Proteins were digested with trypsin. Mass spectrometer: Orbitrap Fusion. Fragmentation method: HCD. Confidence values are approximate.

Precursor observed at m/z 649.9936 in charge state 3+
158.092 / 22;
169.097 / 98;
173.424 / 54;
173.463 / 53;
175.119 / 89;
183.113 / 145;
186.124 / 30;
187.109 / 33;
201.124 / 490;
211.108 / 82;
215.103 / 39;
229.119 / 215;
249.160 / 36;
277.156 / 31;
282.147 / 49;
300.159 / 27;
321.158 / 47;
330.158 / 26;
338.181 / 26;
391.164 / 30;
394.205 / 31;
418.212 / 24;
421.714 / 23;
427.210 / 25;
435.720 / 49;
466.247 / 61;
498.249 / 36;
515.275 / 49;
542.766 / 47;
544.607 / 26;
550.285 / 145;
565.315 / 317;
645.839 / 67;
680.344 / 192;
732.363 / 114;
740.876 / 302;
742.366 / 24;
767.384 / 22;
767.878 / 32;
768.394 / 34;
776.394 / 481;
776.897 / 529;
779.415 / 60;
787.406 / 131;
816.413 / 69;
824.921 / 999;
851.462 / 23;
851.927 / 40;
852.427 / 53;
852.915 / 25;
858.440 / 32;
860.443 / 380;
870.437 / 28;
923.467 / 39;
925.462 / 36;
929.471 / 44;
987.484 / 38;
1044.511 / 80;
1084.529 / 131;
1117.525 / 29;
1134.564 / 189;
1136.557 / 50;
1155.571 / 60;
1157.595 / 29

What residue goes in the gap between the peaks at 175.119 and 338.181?
The interval measures 163.062 and matches tyrosine (Y), residue mass 163.063.

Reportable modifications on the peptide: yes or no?
Yes, the peptide is modified: oxidation to kynurenine on W6.

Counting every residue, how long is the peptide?
17 residues in total.

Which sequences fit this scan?
EVAPAW[+3.9949]RPNGSVDVQYR
Match probability: 90%

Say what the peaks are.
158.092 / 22 [y1-NH3];
169.097 / 98 [internal-AP];
173.424 / 54 [unknown];
173.463 / 53 [unknown];
175.119 / 89 [y1];
183.113 / 145 [unknown];
186.124 / 30 [unknown];
187.109 / 33 [internal-SV];
201.124 / 490 [a2];
211.108 / 82 [b2-H2O];
215.103 / 39 [internal-VD];
229.119 / 215 [b2];
249.160 / 36 [unknown];
277.156 / 31 [unknown];
282.147 / 49 [b3-H2O];
300.159 / 27 [b3];
321.158 / 47 [y2-NH3];
330.158 / 26 [unknown];
338.181 / 26 [y2];
391.164 / 30 [unknown];
394.205 / 31 [unknown];
418.212 / 24 [unknown];
421.714 / 23 [unknown];
427.210 / 25 [unknown];
435.720 / 49 [unknown];
466.247 / 61 [y3];
498.249 / 36 [unknown];
515.275 / 49 [internal-PAW[+3.9949]R];
542.766 / 47 [unknown];
544.607 / 26 [unknown];
550.285 / 145 [y14^3+];
565.315 / 317 [y4];
645.839 / 67 [y11^2+];
680.344 / 192 [y5];
732.363 / 114 [y12-NH3^2+];
740.876 / 302 [y12^2+];
742.366 / 24 [unknown];
767.384 / 22 [y13-H2O^2+];
767.878 / 32 [y13-NH3^2+];
768.394 / 34 [unknown];
776.394 / 481 [y13^2+];
776.897 / 529 [y13^2+ 13C];
779.415 / 60 [y6];
787.406 / 131 [unknown];
816.413 / 69 [y14-NH3^2+];
824.921 / 999 [y14^2+];
851.462 / 23 [unknown];
851.927 / 40 [y15-NH3^2+];
852.427 / 53 [y15-NH3^2+ 13C];
852.915 / 25 [unknown];
858.440 / 32 [unknown];
860.443 / 380 [y15^2+];
870.437 / 28 [unknown];
923.467 / 39 [y8];
925.462 / 36 [unknown];
929.471 / 44 [unknown];
987.484 / 38 [unknown];
1044.511 / 80 [unknown];
1084.529 / 131 [unknown];
1117.525 / 29 [y10-NH3];
1134.564 / 189 [y10];
1136.557 / 50 [unknown];
1155.571 / 60 [unknown];
1157.595 / 29 [unknown]